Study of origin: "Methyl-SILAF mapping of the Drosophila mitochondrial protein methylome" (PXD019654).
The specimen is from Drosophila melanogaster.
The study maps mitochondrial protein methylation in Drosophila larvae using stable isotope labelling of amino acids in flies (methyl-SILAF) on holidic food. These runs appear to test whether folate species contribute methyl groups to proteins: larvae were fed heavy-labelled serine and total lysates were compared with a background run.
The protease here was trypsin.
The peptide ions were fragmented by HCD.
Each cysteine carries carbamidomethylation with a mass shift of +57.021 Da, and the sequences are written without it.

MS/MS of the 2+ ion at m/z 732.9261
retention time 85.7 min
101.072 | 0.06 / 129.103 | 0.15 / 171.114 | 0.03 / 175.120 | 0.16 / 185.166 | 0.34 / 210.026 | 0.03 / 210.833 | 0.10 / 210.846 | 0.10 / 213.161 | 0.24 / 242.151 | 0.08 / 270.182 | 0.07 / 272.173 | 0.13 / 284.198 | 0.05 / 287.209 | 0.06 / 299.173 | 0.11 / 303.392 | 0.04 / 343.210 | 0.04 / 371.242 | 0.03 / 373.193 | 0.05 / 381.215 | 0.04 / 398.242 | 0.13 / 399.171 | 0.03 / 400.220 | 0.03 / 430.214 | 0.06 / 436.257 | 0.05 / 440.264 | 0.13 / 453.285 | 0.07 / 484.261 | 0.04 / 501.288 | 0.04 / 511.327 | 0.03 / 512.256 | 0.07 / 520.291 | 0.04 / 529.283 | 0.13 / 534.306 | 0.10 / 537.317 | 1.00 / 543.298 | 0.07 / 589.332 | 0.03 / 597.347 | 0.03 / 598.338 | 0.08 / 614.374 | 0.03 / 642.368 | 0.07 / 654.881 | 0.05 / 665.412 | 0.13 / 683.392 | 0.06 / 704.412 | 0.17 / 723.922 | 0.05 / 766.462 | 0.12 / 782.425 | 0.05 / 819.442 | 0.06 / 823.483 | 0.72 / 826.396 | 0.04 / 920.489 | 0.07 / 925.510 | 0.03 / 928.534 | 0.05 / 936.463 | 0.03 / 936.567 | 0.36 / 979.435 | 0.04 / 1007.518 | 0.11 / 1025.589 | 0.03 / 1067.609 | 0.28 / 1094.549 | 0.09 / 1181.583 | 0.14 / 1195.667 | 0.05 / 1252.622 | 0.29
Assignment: VGLQMLGTKPPPAR, confident
Elemental formula: C65H113N19O17S; Calculated monoisotopic mass: 1463.8283 Da; Precursor error: +6.4 ppm; Backbone bonds with an ion: 12 of 13; Source protein: Aminomethyltransferase (Gcst, Q5BII9); Taxon: Drosophila melanogaster; Order not shown by the fragments: P12-A13
Explained peaks:
| m/z | ion |
|---|---|
| 537.317 | y5 |
| 823.483 | y8 |
| 936.567 | y9 |
| 1067.609 | y10 |
| 175.120 | y1 |
| 129.103 | a2 |
| 529.283 | b5 |
| 665.412 | y6 |
| 440.264 | y4 |
| 398.242 | b4 |
| 766.462 | y7 |
| 299.173 | GLQ internal |
| 534.306 | y10++ |
| 242.151 | LQ internal |
| 598.338 | y11++ |
| 642.368 | b6 |
| 512.256 | b5-NH3 |
| 270.182 | b3 |
| 101.072 | Q immonium |
| 430.214 | GLQM internal |
| 683.392 | y13++ |
| 723.922 | parent-H2O++ |
| 1195.667 | y11 |
| 654.881 | y12++ |
| 928.534 | b9 |
| 782.425 | b8-H2O |
| 373.193 | LQM internal |
| 343.210 | y3 |
| 381.215 | b4-NH3 |
| 501.288 | a5 |
| 520.291 | y5-NH3 |
| 1025.589 | b10 |
| 171.114 | GL internal |
| 614.374 | a6 |
| 589.332 | y11-H2O++ |